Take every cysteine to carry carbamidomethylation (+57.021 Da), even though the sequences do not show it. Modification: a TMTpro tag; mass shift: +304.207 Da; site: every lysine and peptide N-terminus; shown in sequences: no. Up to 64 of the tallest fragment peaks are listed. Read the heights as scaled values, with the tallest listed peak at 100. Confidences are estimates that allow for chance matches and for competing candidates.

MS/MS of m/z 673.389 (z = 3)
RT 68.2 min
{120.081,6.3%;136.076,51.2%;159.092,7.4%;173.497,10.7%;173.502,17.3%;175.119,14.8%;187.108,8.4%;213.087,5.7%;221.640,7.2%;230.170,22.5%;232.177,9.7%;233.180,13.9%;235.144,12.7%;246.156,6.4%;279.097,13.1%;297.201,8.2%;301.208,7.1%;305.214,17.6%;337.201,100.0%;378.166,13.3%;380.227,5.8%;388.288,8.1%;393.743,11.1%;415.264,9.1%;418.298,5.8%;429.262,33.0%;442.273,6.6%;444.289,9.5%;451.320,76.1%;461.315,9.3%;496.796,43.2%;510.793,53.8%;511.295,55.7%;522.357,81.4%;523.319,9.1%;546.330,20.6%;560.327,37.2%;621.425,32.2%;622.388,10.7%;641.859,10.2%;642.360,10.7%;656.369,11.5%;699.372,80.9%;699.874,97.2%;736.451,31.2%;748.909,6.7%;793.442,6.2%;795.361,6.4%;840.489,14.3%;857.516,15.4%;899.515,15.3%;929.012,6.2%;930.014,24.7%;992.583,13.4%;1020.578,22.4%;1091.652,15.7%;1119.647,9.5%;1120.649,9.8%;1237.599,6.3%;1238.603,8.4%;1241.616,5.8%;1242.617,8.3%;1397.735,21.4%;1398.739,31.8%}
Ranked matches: {"RPDIAYVYDVAK": 0.99}
Modifications: only the fixed ones
Elemental formula: C81[13C]14H150N18[15N]4O25
Calculated monoisotopic mass: 2017.1494 Da
Organism: Rattus norvegicus
Order not shown by the fragments: P2-D3
Ion assignments: 451.320 = y1, 522.357 = y2, 621.425 = y3, 736.451 = y4, 899.515 = y5, 461.315 = b1, 337.201 = b3^2, 393.743 = b4^2, 857.516 = b5, 429.262 = b5^2, 1020.578 = b6, 510.793 = b6^2, 1119.647 = b7, 560.327 = b7^2, 641.859 = b8^2, 1397.735 = b9, 699.372 = b9^2, 748.909 = b10^2, 656.369 = b3-NH3, 840.489 = b5-NH3, 992.583 = a6, 1091.652 = a7, 213.087 = internal PD, 279.097 = internal YD, 378.166 = internal VYD, 136.076 = Y immonium, 305.214 = intact tag, 511.295 = b6^2+i, 642.360 = b8^2+i, 699.874 = b9^2+i, 1120.649 = b7+i, 1398.739 = b9+i

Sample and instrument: The biological material was derived from Rattus norvegicus. Experimental condition: material: whole brain. Protein digestion was performed with trypsin. Fragmentation was carried out by HCD, with Orbitrap Fusion as the instrument.